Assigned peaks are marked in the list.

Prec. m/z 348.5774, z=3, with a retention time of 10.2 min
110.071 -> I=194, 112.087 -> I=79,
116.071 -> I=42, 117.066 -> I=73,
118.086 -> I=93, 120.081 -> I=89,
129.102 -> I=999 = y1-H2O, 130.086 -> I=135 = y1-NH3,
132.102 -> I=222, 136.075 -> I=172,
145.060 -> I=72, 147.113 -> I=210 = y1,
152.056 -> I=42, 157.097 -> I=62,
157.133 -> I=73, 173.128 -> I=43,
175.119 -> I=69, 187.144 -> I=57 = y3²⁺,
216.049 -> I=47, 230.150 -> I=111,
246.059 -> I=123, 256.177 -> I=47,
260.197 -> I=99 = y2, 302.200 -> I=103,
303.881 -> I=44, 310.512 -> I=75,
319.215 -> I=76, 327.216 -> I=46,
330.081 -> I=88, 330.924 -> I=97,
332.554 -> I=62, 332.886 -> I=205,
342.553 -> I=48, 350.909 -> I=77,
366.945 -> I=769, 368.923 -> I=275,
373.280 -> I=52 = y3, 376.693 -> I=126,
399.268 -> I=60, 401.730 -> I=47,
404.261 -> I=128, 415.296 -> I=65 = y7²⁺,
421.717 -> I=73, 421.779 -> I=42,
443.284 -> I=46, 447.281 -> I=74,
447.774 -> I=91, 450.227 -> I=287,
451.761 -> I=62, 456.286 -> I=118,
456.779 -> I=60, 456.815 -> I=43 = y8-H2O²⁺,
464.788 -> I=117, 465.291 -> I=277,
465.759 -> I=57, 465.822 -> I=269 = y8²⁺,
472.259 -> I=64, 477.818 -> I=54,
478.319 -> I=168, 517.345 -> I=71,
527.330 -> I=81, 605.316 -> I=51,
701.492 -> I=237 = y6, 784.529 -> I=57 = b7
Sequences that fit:
1. ITKTKVILK - 99%
Calculated mass: 1042.7114 Da
Intensity explained: 28%
Bonds covered: 6 of 8
Source protein: Zinc finger protein 684 (ZNF684, Q5T5D7)
Organism: Homo sapiens
Neutral mass: 1042.710 Da
Residues the ladder does not order: T4-V6

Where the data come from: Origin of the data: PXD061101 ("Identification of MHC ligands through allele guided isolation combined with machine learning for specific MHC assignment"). Origin (species): Homo sapiens. Experimental condition: strain: LP-1; material: cell line MHC class I immunopeptides; extract: sequential acetonitrile elution (mix). Sample preparation did not include digestion with a protease. For these measurements the instrument was Q Exactive and fragmentation was done by HCD.